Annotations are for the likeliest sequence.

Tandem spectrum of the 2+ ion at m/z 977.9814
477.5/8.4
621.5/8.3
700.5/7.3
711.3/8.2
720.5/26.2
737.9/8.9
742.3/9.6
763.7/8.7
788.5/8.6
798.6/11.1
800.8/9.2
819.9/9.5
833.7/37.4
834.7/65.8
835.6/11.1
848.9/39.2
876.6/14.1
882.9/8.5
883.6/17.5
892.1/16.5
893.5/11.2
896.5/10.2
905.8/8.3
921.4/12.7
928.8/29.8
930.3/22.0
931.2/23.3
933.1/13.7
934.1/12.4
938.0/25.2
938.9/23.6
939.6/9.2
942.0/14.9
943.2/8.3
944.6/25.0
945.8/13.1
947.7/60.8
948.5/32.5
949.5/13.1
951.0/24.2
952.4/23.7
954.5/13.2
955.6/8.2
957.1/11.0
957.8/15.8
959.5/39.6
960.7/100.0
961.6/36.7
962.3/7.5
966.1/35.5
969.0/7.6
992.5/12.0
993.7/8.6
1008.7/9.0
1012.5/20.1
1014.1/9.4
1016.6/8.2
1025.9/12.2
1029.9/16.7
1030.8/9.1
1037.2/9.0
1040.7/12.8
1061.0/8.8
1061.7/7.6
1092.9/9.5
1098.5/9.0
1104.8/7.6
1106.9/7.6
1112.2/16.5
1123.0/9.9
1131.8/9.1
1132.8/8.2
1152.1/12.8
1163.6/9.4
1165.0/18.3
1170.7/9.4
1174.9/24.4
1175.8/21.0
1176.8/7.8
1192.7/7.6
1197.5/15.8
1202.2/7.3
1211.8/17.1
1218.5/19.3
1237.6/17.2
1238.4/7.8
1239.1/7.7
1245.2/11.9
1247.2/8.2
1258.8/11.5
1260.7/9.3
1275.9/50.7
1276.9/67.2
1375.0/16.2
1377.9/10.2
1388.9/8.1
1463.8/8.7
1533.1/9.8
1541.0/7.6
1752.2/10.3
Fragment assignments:
- y7, 720.5
- y8, 834.7
- y9, 947.7
- y10, 1061.0
- y11, 1174.9
- y12, 1275.9
- y13, 1375.0
- y15, 1533.1
- y16^2, 848.9
- b10, 1008.7
- b17, 1752.2
- b8-H2O, 763.7
- b11-NH3, 1104.8
- p-H2O^2, 969.0
- y8 13C, 835.6
- y9 13C, 948.5
- y11 13C, 1175.8
Ranking:
* TASYGTVTNIINGGLEC(cam)GK (very strong)
Backbone bonds with an ion: 10 of 18
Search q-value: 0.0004
Species: Selaginella moellendorffii
Precursor neutral mass: 1953.948 Da
Residues whose order the peaks leave open: T1-S3, G5-T6, G13-C17, G18-K19

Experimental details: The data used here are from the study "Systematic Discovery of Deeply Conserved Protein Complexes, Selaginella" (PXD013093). Organism(s): Selaginella moellendorffii. The proteins underwent trypsin digestion. The measurements were made on Orbitrap Fusion Lumos. Fragment masses are of low resolution, good to about 0.5 m/z.